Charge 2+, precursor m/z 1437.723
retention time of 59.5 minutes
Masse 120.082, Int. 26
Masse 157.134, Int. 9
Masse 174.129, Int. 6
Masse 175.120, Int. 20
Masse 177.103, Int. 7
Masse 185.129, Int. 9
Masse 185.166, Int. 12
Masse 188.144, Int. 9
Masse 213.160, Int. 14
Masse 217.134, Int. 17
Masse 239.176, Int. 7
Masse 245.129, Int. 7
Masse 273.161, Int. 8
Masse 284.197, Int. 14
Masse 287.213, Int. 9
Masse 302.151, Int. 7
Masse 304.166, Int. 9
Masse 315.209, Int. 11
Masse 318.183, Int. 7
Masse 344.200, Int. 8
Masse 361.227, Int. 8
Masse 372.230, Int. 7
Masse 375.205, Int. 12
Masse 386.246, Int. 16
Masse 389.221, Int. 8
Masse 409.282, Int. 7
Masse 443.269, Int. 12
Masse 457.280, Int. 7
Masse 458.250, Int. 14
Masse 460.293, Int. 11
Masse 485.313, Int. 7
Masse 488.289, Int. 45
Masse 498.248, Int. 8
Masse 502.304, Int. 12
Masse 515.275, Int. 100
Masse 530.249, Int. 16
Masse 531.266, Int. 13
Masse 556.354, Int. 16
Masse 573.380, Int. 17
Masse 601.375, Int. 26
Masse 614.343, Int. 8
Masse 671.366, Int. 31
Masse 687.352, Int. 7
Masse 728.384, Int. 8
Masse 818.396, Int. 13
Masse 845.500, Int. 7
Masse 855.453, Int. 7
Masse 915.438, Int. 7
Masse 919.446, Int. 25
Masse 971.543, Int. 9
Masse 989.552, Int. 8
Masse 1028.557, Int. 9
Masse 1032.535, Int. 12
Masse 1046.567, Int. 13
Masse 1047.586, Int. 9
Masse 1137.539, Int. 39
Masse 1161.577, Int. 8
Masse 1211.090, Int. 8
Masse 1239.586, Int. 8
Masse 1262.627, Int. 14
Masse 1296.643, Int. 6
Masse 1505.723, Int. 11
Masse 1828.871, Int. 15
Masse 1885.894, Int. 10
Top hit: VLALGFPFGSGPPEGWTELTM(ox)GVGPWR, firm
Calculated monoisotopic mass: 2873.4211 Da
Matched intensity: 64%
Protein: FK506-binding protein-like (FKBPL, Q9UIM3)
Taxon: Homo sapiens
Observed mass: 2873.431 Da
Residues the ladder does not order: V1-L2, G5-F6, P7-F8, G9-S10, P12-E14, G15-W16, P25-W26
Labelled peaks:
m/z 175.12: y1
m/z 458.25: y3
m/z 515.28: y4
m/z 614.34: y5
m/z 671.37: y6
m/z 818.40: y7
m/z 919.45: y8
m/z 1032.54: y9
m/z 1161.58: y10
m/z 1262.63: y11
m/z 1505.72: y13
m/z 1828.87: y16
m/z 1885.89: y17
m/z 1137.54: y21++
m/z 1239.59: y23++
m/z 213.16: b2
m/z 284.20: b3
m/z 601.38: b6
m/z 845.50: b8
m/z 989.55: b10
m/z 1046.57: b11
m/z 498.25: y4-NH3
m/z 855.45: y8-CH4SO
m/z 971.54: b10-H2O
m/z 1028.56: b11-H2O
m/z 185.17: a2
m/z 573.38: a6
m/z 157.13: int LA-CO
m/z 185.13: int LA
m/z 217.13: int FP-CO
m/z 245.13: int FP
m/z 302.15: int GFP
m/z 318.18: int LGF
m/z 389.22: int ALGF
m/z 120.08: imm(F)

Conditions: Sample organism: Homo sapiens. For digestion, trypsin was used. The technique used to fragment the peptides was HCD.